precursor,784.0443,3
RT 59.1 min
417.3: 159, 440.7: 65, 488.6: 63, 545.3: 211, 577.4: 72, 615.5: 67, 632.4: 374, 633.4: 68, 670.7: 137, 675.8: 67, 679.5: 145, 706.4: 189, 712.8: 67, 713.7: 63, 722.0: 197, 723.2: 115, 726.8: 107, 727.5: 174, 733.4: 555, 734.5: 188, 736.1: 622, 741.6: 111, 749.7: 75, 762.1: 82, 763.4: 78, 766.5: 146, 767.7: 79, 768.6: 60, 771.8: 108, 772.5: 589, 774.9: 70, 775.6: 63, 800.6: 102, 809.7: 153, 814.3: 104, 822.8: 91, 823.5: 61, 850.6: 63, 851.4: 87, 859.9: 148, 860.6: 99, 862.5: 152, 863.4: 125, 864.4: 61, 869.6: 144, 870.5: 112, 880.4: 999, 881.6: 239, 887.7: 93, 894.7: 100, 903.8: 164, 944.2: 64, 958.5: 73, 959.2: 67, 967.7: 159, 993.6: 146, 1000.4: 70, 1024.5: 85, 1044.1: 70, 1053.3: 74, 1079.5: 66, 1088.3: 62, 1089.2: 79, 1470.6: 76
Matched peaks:
| m/z | ion |
|---|---|
| 417.3 | y4 |
| 440.7 | y8^2 |
| 545.3 | y5 |
| 577.4 | b5 |
| 632.4 | y6 |
| 633.4 | y6 iso1 |
| 675.8 | y12^2 |
| 679.5 | b11^2 |
| 706.4 | b6 |
| 726.8 | b12-18^2 |
| 733.4 | y7 |
| 734.5 | y7 iso1 |
| 736.1 | b12^2 |
| 741.6 | y13^2 |
| 800.6 | b13-18^2 |
| 809.7 | b13^2 |
| 822.8 | y14^2 |
| 859.9 | b14^2 |
| 862.5 | y8-18 |
| 869.6 | b7 |
| 880.4 | y8 |
| 881.6 | y8 iso1 |
| 887.7 | y15^2 |
| 894.7 | b15-18^2 |
| 903.8 | b15^2 |
| 944.2 | y16^2 |
| 958.5 | b16-18^2 |
| 967.7 | b16^2 |
| 993.6 | y9 |
| 1000.4 | b8 |
| 1024.5 | b17^2 |
| 1053.3 | b18^2 |
| 1470.6 | b12 |
Ranking:
  TYKALEYMNDQIFTSQNGAR | 0.99
PTMs: none
Elemental formula: C102H156N28O34S
Calculated mass: 2349.1059 Da
Intensity explained: 65%
Bonds covered: 13 of 19
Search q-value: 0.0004

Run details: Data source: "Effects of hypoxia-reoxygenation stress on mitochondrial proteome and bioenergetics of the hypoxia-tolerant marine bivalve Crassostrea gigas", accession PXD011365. The sample was sourced from Magallana gigas. Conditions of this sample: material: gill mitochondria. The peptides come from proteins digested with trypsin. Fragmentation was carried out by CID. Fragment masses are of low resolution, good to about 0.5 m/z.